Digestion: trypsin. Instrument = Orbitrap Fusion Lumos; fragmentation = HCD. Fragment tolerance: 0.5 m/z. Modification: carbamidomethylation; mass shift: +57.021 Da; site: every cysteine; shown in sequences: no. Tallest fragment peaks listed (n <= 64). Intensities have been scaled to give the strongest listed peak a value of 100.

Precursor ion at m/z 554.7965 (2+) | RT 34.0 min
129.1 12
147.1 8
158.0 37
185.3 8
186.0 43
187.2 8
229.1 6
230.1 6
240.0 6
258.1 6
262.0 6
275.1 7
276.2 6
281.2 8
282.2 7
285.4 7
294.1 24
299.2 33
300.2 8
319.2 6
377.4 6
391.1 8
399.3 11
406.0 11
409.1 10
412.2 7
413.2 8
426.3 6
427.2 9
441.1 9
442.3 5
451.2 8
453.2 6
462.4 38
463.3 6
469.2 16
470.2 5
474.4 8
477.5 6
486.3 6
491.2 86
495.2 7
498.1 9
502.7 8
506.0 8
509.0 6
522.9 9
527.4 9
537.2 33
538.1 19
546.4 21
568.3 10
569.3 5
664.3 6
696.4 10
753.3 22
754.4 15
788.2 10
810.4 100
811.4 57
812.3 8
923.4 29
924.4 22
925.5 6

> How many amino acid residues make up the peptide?
12 residues long.

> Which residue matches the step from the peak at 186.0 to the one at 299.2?
The residue matching the gap of 113.2 is leucine or isoleucine (L/I), residue mass 113.1.

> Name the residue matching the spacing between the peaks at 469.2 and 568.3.
The gap comes to 99.1. The residue that fits is valine (V), residue mass 99.1.

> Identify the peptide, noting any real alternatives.
* NALGGGAVGHQK - 0.99

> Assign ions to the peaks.
mz,ion
129.1,y1-H2O
147.1,y1
158.0,a2
186.0,b2
258.1,y2-NH3
275.1,y2
281.2,b3-H2O
299.2,b3
377.4,y8^2+
412.2,y3
413.2,b5
451.2,y4-H2O
453.2,b6-NH3
462.4,y10^2+
469.2,y4
470.2,b6
568.3,y5
696.4,y7
753.3,y8
810.4,y9
811.4,y9 iso1
923.4,y10

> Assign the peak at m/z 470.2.
At m/z 470.2 the ion is b6, which denotes the first 6 residues (NALGGG), charge 1+.

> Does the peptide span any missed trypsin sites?
None were missed.

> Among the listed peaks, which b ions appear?
b2, b3, b5 and b6.

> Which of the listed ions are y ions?
y1, y2, y3, y4, y5, y7, y8, y9 and y10.